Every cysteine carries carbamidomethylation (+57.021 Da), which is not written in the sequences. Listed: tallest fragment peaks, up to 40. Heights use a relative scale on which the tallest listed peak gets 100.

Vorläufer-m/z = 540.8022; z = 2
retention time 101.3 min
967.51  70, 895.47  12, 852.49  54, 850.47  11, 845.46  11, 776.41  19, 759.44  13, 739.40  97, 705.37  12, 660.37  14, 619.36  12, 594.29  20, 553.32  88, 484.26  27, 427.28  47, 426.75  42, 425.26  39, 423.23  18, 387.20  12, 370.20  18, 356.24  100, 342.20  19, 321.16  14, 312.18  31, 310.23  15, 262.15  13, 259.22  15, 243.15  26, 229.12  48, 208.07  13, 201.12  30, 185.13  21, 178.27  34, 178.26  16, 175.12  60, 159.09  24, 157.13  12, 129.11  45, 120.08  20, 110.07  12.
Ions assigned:
* 739.40 = y5+
* 553.32 = y4+
* 967.51 = y7+
* 175.12 = y1+
* 852.49 = y6+
* 229.12 = b2+
* 426.75 = y6++
* 425.26 = y3+
* 312.18 = y2+
* 201.12 = a2+
* 484.26 = y7++
* 159.09 = imm W
* 342.20 = b3+
* 370.20 = y5++
* 110.07 = imm H
Possible sequences:
  IDLWQLHR: 99%
Modified residues: none
Molecular formula: C50H77N15O12
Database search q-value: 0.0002
Protein match: Probable oxidoreductase protein (RHE_CH00449, Q2KD16)
Residues: 127-134
Species: Rhizobium etli

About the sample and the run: The sample was obtained from Rhizobium etli CFN 42. Experimental condition: strain: CFN42; material: bacteroids from root nodules; setting: symbiosis with Phaseolus vulgaris; time: 18 days post-inoculation. For digestion, trypsin was used. Data were collected with HCD fragmentation on LTQ.